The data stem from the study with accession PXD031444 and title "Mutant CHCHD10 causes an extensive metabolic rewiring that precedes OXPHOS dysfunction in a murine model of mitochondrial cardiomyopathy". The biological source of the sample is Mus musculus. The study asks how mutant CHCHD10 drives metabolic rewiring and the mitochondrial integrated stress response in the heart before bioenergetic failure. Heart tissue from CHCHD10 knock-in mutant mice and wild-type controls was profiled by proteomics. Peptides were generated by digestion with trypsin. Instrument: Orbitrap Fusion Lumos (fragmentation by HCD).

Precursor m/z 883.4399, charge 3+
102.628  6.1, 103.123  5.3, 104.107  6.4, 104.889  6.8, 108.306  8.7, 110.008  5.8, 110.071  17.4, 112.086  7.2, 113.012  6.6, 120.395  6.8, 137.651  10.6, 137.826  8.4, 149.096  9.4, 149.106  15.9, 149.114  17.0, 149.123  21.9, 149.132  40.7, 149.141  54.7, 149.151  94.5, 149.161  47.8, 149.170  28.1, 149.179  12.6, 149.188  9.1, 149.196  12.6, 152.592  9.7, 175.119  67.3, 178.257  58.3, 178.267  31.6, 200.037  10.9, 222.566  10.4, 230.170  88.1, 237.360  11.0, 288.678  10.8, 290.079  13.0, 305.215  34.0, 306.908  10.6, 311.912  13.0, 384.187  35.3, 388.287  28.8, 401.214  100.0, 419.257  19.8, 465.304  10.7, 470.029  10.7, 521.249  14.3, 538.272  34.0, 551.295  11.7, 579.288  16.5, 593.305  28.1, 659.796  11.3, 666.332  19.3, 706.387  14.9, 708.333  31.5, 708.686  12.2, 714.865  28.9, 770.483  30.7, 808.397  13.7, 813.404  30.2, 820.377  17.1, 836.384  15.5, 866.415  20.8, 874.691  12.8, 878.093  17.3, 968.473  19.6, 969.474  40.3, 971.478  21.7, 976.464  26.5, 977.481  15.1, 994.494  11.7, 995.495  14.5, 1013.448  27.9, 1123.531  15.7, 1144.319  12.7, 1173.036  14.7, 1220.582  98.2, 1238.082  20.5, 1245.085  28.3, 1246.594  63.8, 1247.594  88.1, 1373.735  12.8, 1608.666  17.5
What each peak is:
  175.119 y1
  401.214 y3
  538.272 y4
  666.332 y5
  813.404 y6
  976.464 y7
  1123.531 y8
  1220.582 y9
  419.257 b1
  579.288 b2
  708.333 b3
  836.384 b4
  714.865 b6++
  384.187 y3-NH3
  521.249 y4-NH3
  551.295 a2
  808.397 a4
  820.377 int(PFYFQH)
  110.071 immonium H
  112.086 immonium R-NH3
  305.215 cleaved tag
Sequence: (tmtpro)-NC(cam)EQC(cam)K(tmtpro)PFYFQHPER
Certainty: 99%
Mods: a TMTpro tag on the N-terminus, carbamidomethylation on C2, carbamidomethylation on C5 and a TMTpro tag on K6 | Chemical formula: C105[13C]14H176N28[15N]4O32S2 | Theoretical neutral mass: 2647.2921 Da | Precursor mass error: +2.2 ppm | Intensity explained: 33% | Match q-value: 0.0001 | Protein: Laminin subunit beta-1 (Lamb1, P02469) | Residues: 373-387